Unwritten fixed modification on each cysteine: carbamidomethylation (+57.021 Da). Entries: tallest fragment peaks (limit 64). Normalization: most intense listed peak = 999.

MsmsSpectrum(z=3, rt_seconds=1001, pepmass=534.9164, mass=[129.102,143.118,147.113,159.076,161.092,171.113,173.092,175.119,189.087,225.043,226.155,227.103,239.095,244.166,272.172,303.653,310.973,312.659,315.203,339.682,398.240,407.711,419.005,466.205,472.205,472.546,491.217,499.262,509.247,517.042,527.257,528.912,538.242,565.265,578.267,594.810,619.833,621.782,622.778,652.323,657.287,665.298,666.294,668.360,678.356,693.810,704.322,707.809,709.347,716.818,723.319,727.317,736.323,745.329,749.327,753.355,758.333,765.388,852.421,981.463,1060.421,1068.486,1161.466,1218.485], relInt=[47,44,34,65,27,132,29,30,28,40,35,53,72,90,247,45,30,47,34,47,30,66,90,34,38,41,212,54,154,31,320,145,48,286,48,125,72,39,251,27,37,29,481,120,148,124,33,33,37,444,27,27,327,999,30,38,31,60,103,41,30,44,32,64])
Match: LGTSDGEEERQEPR
Match probability: 99%
Modifications: none
Theoretical neutral mass: 1601.7281 Da
Mass error: -0.5 ppm
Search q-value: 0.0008
Protein: tRNA methyltransferase 10 homolog A (Trmt10a, Q8C1Z8)
Observed mass: 1601.727 Da
Order not shown by the fragments: T3-S4, G6-E8, E9-E12
What each peak is: 143.118 a2, 159.076 int(GT), 161.092 int(TS-CO), 171.113 b2, 175.119 y1, 189.087 int(TS), 227.103 int(EP), 244.166 a3, 272.172 y2, 407.711 y6++, 528.912 parent-H2O+++, 565.265 y9++, 622.778 y10++, 657.287 b12-H2O++, 666.294 b12++, 707.809 y12-H2O++, 716.818 y12++, 736.323 y13-H2O++, 745.329 y13++
Looks chimeric with: ERGPSPEGSSSSESSPEHAPK, 4+, precursor 535.49. Ions: 147.113 y1, 315.203 y3, 527.257 b5, 678.356 y6, 753.355 b7, 765.388 y7, 852.421 y8, 981.463 y9

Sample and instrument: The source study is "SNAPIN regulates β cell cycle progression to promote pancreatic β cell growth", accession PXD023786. Material from Mus musculus was analysed. Digestion: trypsin. The fragmentation method was HCD, and the measurements were made on Orbitrap Fusion Lumos.